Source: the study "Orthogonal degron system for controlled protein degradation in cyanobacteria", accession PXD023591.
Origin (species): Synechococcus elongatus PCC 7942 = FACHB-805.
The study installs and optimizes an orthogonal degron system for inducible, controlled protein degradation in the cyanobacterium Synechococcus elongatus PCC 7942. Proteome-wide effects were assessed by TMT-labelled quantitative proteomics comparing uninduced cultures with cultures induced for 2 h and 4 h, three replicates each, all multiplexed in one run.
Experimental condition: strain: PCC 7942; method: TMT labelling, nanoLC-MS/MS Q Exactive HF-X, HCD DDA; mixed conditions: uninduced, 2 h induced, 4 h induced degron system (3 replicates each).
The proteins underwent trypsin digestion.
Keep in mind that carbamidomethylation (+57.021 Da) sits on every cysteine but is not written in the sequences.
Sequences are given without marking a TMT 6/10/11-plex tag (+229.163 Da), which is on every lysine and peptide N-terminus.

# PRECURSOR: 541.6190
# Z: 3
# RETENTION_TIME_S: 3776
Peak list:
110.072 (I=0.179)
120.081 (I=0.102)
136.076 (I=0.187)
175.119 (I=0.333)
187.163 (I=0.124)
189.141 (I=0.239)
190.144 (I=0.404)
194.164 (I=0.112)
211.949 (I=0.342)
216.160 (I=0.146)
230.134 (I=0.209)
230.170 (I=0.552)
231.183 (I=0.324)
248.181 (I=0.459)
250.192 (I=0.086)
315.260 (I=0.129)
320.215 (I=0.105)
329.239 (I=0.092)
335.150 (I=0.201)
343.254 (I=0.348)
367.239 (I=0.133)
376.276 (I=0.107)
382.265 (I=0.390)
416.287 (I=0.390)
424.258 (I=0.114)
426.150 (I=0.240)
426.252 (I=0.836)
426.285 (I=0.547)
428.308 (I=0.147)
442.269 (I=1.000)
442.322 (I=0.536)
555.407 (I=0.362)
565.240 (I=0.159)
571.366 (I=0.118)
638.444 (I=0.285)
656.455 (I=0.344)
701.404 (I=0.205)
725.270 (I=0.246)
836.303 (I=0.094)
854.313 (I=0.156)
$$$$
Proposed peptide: IVITLECTECR - 0.99
Mods: only the fixed ones
Formula: C65[13C]4H120N17[15N]O22S2
Calculated mass: 1621.8371 Da
Precursor error: -1.2 ppm
Matched intensity: 34%
Taxon: Synechococcus elongatus
Order not shown by the fragments: T8-E9
Assignments: 230.170: tag ion; 442.322: b2; 555.407: b3; 343.254: b1; 656.455: b4; 175.119: y1; 638.444: b4-H2O; 725.270: y5; 335.150: y2; 565.240: y4; 854.313: y6; 315.260: a1; 836.303: y6-H2O